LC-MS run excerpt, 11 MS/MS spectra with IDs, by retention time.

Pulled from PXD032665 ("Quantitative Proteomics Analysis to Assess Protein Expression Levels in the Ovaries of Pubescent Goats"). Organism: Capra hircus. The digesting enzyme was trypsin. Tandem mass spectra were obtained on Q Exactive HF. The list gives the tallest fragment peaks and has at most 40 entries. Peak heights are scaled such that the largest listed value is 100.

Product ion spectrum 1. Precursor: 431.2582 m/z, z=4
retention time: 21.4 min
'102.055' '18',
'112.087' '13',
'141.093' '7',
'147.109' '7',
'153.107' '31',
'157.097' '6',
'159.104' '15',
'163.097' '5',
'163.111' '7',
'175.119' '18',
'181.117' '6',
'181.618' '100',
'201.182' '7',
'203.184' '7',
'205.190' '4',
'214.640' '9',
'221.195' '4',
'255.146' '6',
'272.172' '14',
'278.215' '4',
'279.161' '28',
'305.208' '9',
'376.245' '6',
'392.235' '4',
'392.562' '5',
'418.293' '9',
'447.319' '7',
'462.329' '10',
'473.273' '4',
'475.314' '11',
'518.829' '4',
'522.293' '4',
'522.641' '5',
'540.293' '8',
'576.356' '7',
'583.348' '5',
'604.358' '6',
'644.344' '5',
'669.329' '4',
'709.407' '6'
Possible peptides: {"[iTRAQ8plex]-GLEK[iTRAQ8plex]EERPR": "99%"}
Calculated mass: 1721.0045 Da | Precursor error: -0.5 ppm | Matched intensity: 36%
Fragment assignments: 175.119 y1, 272.172 y2, 214.640 y3^2, 279.161 y4^2, 475.314 b2, 604.358 b3, 518.829 b4^2, 583.348 b5^2, 255.146 y2-17, 540.293 y4-17, 669.329 y5-17, 447.319 a2, 576.356 a3, 102.055 imm E, 112.087 imm R-17

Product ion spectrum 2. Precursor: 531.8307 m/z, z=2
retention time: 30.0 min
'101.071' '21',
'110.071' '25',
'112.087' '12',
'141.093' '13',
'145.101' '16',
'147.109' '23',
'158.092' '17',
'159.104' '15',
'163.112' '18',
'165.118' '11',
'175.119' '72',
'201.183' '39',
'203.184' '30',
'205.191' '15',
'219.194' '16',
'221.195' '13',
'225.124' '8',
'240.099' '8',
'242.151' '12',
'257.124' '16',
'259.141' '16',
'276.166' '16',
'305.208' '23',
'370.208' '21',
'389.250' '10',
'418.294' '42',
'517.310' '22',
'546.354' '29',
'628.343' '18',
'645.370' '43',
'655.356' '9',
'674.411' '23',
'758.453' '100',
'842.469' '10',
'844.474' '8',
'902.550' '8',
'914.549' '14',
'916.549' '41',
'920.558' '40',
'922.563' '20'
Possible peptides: {"[iTRAQ8plex]-LQGAITR": "95%"}
Calculated mass: 1061.6500 Da | Precursor error: -3.0 ppm | Matched intensity: 43%
Fragment assignments: 175.119 y1, 276.166 y2, 389.250 y3, 517.310 y5, 645.370 y6, 418.294 b1, 546.354 b2, 674.411 b4, 158.092 y1-17, 259.141 y2-17, 628.343 y6-17, 242.151 internal-GAI, 257.124 internal-QGA, 370.208 internal-QGAI, 101.071 imm Q, 112.087 imm R-17

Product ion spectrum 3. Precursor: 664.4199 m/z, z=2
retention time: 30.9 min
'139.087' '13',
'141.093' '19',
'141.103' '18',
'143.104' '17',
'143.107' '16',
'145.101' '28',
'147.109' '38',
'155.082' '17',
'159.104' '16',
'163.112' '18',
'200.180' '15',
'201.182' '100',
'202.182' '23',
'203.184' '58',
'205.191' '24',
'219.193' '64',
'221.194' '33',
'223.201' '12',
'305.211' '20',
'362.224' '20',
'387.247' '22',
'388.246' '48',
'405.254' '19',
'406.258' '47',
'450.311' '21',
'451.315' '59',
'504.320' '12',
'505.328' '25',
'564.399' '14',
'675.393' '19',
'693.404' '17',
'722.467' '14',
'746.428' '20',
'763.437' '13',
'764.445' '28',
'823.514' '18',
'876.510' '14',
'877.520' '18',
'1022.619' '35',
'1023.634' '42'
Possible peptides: {"[iTRAQ8plex]-TVTSALK[iTRAQ8plex]": "99%"}
Calculated mass: 1326.8332 Da | Precursor error: -6.0 ppm | Matched intensity: 28%
Fragment assignments: 451.315 y1, 564.399 y2, 722.467 y4, 823.514 y5, 406.258 b1, 505.328 b2, 693.404 b4, 764.445 b5, 877.520 b6, 675.393 b4-18, 746.428 b5-18, 305.211 whole tag

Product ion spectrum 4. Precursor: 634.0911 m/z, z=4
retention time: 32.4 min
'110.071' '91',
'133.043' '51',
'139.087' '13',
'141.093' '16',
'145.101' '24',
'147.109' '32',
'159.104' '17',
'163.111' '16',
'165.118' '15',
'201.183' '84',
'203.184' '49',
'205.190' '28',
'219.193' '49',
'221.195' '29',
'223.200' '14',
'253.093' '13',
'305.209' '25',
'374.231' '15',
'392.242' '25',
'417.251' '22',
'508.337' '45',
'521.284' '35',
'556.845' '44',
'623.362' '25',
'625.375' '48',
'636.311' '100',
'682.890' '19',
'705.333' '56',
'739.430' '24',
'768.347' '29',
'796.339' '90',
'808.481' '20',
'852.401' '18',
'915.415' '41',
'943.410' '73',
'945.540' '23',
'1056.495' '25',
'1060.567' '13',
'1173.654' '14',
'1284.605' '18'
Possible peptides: {"[iTRAQ8plex]-SEDC[Carbamidomethyl]FILDHGK[iTRAQ8plex]DGK[iTRAQ8plex]": "99%"}
Calculated mass: 2532.3411 Da | Precursor error: -2.3 ppm | Matched intensity: 61%
Fragment assignments: 508.337 y2, 623.362 y3, 556.845 y5^2, 625.375 y6^2, 417.251 y6^3, 682.890 y7^2, 739.430 y8^2, 392.242 b1, 521.284 b2, 636.311 b3, 796.339 b4, 943.410 b5, 1056.495 b6, 1284.605 b8, 768.347 a4, 915.415 a5, 253.093 internal-DH, 110.071 imm H, 133.043 imm C(cam), 305.209 whole tag

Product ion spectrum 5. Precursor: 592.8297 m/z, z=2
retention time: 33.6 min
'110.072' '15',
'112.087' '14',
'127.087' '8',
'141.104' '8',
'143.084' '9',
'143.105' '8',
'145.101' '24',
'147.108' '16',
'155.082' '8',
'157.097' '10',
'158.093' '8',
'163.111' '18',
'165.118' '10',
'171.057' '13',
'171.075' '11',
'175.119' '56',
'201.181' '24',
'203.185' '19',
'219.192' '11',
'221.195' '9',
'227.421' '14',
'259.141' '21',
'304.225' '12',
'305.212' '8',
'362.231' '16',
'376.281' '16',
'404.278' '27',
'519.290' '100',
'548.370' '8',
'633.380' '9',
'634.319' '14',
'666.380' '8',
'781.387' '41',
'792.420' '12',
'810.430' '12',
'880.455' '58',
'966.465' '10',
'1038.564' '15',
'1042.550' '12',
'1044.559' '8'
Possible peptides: {"[iTRAQ8plex]-VFDGSVTR": "98%"}
Calculated mass: 1183.6504 Da | Precursor error: -4.7 ppm | Matched intensity: 45%
Fragment assignments: 175.119 y1, 519.290 y5, 634.319 y6, 781.387 y7, 404.278 b1, 666.380 b3, 810.430 b5, 158.093 y1-17, 259.141 y2-17, 792.420 b5-18, 112.087 imm R-17, 305.212 whole tag

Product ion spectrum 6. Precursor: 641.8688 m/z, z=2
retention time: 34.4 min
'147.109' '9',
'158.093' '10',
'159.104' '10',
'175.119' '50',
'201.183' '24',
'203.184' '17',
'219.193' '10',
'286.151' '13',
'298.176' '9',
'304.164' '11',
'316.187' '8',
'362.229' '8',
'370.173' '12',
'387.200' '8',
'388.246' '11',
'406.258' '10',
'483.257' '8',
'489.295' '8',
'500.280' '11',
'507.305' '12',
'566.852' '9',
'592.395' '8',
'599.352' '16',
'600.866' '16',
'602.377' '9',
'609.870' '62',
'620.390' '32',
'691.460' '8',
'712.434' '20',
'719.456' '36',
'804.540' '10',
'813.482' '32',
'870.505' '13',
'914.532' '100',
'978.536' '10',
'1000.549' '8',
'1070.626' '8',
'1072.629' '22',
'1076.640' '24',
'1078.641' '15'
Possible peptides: {"[iTRAQ8plex]-TTLVIM[Oxidation]ER": "99%"}
Calculated mass: 1281.7269 Da | Precursor error: -3.0 ppm | Matched intensity: 50%
Fragment assignments: 175.119 y1, 304.164 y2, 406.258 b1, 507.305 b2, 620.390 b3, 719.456 b4, 158.093 y1-17, 286.151 y2-18, 387.200 y3-64, 500.280 y4-64, 599.352 y5-64, 712.434 y6-64, 813.482 y7-64, 489.295 b2-18, 602.377 b3-18, 592.395 a3, 691.460 a4, 609.870 p-64^2

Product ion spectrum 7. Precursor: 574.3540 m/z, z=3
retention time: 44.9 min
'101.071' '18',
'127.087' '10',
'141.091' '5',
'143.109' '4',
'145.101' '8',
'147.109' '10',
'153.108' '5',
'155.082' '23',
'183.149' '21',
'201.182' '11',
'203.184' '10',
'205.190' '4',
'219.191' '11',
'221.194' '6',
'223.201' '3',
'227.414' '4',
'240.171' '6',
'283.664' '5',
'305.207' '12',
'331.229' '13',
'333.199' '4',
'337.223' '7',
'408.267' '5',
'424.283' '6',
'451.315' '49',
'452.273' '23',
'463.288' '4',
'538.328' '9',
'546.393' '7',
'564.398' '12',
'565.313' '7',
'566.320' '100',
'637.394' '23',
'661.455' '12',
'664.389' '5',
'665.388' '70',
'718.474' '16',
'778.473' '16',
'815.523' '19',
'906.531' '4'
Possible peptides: {"[iTRAQ8plex]-FNVIQPGPIK[iTRAQ8plex]": "99%"}
Calculated mass: 1720.0497 Da | Precursor error: -5.5 ppm | Matched intensity: 69%
Fragment assignments: 451.315 y1, 564.398 y2, 661.455 y3, 331.229 y3^2, 718.474 y4, 815.523 y5, 408.267 y5^2, 566.320 b2, 665.388 b3, 778.473 b4, 906.531 b5, 424.283 a1, 538.328 a2, 637.394 a3, 127.087 internal-PG-28, 155.082 internal-PG, 101.071 imm Q

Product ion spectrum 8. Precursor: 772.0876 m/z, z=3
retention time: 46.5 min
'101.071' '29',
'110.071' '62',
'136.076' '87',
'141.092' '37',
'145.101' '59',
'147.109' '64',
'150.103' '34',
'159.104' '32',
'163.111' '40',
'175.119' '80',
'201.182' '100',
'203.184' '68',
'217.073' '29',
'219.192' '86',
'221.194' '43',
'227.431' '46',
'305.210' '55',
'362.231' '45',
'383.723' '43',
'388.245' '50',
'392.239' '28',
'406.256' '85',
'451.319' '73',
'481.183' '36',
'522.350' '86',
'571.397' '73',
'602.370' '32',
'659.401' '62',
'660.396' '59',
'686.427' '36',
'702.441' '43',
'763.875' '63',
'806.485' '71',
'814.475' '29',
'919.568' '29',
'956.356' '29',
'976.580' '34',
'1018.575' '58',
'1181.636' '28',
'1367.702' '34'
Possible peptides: {"[iTRAQ8plex]-TPVGFIGVGNMGNPM[Oxidation]AK[iTRAQ8plex]": "85%", "[iTRAQ8plex]-TPVGFIGVGNM[Oxidation]GNPMAK[iTRAQ8plex]": "10%"}
The site of the modification is ambiguous.
Calculated mass: 2313.2435 Da | Precursor error: -1.1 ppm | Matched intensity: 30%
Fragment assignments for the leading candidate: 451.319 y1, 522.350 y2, 383.723 y4^2, 406.256 b1, 602.370 b3, 659.401 b4, 806.485 b5, 919.568 b6, 976.580 b7, 702.441 y4-64, 305.210 whole tag

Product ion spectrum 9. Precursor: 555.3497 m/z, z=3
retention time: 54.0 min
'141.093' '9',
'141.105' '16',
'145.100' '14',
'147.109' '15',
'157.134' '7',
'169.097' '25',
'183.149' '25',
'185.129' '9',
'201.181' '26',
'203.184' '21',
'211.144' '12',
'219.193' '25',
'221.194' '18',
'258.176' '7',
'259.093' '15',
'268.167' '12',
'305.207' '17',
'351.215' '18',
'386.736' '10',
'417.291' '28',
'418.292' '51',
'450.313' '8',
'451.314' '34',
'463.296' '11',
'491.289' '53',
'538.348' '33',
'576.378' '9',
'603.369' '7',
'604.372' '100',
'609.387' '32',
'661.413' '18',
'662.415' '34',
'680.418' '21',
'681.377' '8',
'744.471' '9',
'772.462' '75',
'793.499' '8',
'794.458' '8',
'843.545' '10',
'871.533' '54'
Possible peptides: {"[iTRAQ8plex]-WLPAVIAASK[iTRAQ8plex]": "99%"}
Calculated mass: 1663.0282 Da | Precursor error: -0.6 ppm | Matched intensity: 60%
Fragment assignments: 451.314 y1, 538.348 y2, 609.387 y3, 680.418 y4, 793.499 y5, 491.289 b1, 604.372 b2, 772.462 b4, 871.533 b5, 662.415 y4-18, 463.296 a1, 576.378 a2, 744.471 a4, 157.134 internal-IA-28, 169.097 internal-PA, 183.149 internal-LP-28, 185.129 internal-IA, 211.144 internal-LP

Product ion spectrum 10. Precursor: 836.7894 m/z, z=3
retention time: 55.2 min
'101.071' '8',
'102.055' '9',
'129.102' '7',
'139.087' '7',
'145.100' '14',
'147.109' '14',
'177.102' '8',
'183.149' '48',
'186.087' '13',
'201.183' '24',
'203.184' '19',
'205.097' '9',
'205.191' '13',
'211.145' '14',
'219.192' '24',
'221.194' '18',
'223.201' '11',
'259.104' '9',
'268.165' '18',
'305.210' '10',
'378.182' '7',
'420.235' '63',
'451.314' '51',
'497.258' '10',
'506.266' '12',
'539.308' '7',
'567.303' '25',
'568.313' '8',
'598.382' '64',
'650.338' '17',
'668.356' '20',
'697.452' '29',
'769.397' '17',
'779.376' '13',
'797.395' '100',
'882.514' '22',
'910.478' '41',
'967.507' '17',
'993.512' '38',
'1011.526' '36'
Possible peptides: {"[iTRAQ8plex]-DFTEITPIGSGGFGQVFK[iTRAQ8plex]": "99%"}
Calculated mass: 2507.3521 Da | Precursor error: -2.3 ppm | Matched intensity: 75%
Fragment assignments: 451.314 y1, 598.382 y2, 697.452 y3, 420.235 b1, 567.303 b2, 668.356 b3, 797.395 b4, 910.478 b5, 1011.526 b6, 650.338 b3-18, 779.376 b4-18, 993.512 b6-18, 539.308 a2, 769.397 a4, 177.102 internal-GF-28, 183.149 internal-PI-28, 186.087 internal-GQ, 205.097 internal-GF, 211.145 internal-PI, 259.104 internal-GSGG, 268.165 internal-PIG, 101.071 imm Q, 102.055 imm E, 305.210 whole tag

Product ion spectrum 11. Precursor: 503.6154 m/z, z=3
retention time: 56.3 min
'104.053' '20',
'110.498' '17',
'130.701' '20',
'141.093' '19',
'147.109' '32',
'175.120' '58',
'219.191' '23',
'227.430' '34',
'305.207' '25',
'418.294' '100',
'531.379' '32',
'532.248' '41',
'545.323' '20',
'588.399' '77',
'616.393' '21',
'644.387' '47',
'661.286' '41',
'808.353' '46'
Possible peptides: {"[iTRAQ8plex]-LLGIFENQDR": "99%"}
Calculated mass: 1507.8301 Da | Precursor error: -3.8 ppm | Matched intensity: 59%
Fragment assignments: 175.120 y1, 532.248 y4, 661.286 y5, 808.353 y6, 418.294 b1, 531.379 b2, 588.399 b3